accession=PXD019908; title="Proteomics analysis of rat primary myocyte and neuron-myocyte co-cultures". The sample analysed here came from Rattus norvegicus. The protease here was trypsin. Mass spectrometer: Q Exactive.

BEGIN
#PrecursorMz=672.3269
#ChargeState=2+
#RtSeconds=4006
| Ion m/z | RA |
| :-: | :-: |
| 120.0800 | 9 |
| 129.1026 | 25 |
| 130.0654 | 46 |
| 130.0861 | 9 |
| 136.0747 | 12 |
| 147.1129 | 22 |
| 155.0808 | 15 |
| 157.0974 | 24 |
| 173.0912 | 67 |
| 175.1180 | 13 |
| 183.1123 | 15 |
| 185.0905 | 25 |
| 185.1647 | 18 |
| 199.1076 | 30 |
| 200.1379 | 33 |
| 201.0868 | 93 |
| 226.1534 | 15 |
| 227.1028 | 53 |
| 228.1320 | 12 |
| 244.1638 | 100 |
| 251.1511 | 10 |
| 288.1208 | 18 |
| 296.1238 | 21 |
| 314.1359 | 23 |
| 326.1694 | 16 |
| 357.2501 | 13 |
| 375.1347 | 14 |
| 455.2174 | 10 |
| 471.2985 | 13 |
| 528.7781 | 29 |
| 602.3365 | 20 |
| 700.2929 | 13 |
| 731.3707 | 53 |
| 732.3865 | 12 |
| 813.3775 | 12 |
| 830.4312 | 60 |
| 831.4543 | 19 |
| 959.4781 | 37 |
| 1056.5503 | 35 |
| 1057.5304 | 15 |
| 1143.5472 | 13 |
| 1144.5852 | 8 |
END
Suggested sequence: AESPEVEMNLPK - high
Modifications: none
Molecular formula: C57H94N14O21S
Calculated monoisotopic mass: 1342.6439 Da
Mass error: -3.4 ppm
Matched intensity: 76%
Bonds covered: 10 of 11
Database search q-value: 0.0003
Order taken from the database: A1-E2
Ion assignments:
- y_1, 147.1129
- y_2, 244.1638
- y_3, 357.2501
- y_4, 471.2985
- y_5, 602.3365
- y_6, 731.3707
- y_7, 830.4312
- y_8, 959.4781
- y_9, 1056.5503
- y_9 2+, 528.7781
- b_2, 201.0868
- b_3, 288.1208
- y_1-H2O, 129.1026
- y_1-NH3, 130.0861
- y_2-H2O, 226.1534
- a_2, 173.0912
- SP-CO internal, 157.0974
- SP internal, 185.0905
- PE-CO internal, 199.1076
- PE internal, 227.1028
- ESP-H2O internal, 296.1238
- ESP internal, 314.1359
- PEV internal, 326.1694
- EMN internal, 375.1347
- PEVE internal, 455.2174
- PEVEMN internal, 700.2929